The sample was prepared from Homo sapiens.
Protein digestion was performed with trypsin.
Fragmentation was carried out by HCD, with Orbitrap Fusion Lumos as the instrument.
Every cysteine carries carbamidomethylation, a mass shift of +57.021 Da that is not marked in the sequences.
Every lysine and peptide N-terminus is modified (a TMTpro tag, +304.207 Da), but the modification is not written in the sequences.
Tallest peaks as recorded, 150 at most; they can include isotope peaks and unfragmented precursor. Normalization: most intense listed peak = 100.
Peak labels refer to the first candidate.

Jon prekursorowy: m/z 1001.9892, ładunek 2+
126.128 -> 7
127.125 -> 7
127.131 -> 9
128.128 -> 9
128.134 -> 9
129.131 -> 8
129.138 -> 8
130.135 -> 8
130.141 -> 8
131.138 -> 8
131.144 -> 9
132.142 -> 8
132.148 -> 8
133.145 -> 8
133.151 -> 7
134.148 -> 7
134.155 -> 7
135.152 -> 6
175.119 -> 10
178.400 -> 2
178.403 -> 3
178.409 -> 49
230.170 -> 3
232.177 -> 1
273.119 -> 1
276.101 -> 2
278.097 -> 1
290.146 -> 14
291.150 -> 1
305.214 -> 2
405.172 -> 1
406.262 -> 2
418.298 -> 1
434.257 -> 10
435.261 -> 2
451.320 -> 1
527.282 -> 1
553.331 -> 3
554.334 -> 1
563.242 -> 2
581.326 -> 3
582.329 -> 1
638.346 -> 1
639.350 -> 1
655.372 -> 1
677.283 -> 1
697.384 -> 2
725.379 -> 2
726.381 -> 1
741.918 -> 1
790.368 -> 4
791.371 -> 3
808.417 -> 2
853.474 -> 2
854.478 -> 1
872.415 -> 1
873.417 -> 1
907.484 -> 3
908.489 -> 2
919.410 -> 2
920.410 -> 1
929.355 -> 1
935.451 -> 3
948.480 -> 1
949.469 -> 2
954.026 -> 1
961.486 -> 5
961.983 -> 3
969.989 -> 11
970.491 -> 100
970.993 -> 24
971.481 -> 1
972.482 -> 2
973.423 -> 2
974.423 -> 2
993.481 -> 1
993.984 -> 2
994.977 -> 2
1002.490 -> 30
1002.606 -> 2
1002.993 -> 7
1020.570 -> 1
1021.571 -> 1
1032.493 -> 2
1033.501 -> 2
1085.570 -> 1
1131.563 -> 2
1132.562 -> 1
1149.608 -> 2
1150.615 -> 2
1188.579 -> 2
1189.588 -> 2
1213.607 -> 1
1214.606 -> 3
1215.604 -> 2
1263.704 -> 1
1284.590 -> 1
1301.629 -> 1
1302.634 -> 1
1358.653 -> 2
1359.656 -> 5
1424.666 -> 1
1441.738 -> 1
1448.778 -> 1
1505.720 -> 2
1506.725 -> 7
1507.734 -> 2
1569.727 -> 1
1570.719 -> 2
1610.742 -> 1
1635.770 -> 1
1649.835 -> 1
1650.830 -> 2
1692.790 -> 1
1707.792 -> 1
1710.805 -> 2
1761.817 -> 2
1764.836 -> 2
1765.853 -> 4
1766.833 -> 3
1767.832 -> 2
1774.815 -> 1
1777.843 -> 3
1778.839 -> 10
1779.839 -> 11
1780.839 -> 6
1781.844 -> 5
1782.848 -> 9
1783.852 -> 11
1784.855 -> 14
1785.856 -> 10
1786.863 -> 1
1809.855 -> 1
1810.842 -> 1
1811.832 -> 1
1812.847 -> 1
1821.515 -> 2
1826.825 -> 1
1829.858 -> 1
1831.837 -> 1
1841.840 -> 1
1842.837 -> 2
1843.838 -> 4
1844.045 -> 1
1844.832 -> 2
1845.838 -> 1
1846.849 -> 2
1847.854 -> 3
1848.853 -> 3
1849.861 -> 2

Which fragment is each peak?
y1: 175.119
y2: 290.146
y3: 405.172
y5: 563.242
y6: 677.283
y7: 790.368
y8: 919.410
y9: 1032.493
y10: 1131.563
y14: 1569.727
b1: 434.257
b2: 581.326
b3: 638.346
b4: 725.379
b5: 872.415
b6: 971.481
b8: 1213.607
y2-17: 273.119
y11-64: 1214.606
y12-64: 1301.629
y13-64: 1358.653
y14-64: 1505.720
b5-64: 808.417
b6-64: 907.484
b7-64: 1020.570
b8-64: 1149.608
b13-64: 1649.835
a1: 406.262
a2: 553.331
a4: 697.384
parent-64^2: 969.989
parent-17^2: 993.481
whole tag: 305.214
tag reporter: 126.128
tag reporter: 127.125
tag reporter: 127.131
tag reporter: 128.128
tag reporter: 128.134
tag reporter: 129.131
tag reporter: 129.138
tag reporter: 130.135
tag reporter: 130.141
tag reporter: 131.138
tag reporter: 131.144
tag reporter: 132.142
tag reporter: 132.148
tag reporter: 133.145
tag reporter: 133.151
tag reporter: 134.148
tag reporter: 134.155
tag reporter: 135.152
y2 M+1: 291.150
b1 M+1: 435.261
a2 M+1: 554.334
b2 M+1: 582.329
b4 M+1: 726.381
y7 M+1: 791.371
b5 M+1: 873.417
b6-64 M+1: 908.489
y8 M+1: 920.410
b6 M+1: 972.482
parent-17^2 M+1: 993.984
b7-64 M+1: 1021.571
y9 M+1: 1033.501
y10 M+1: 1132.562
b8-64 M+1: 1150.615
y11-64 M+1: 1215.604
y12-64 M+1: 1302.634
b13-64 M+1: 1650.830

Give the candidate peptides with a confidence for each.
EFGSM(ox)VLELNASDDR
Estimated probability: 99%
Other candidates: -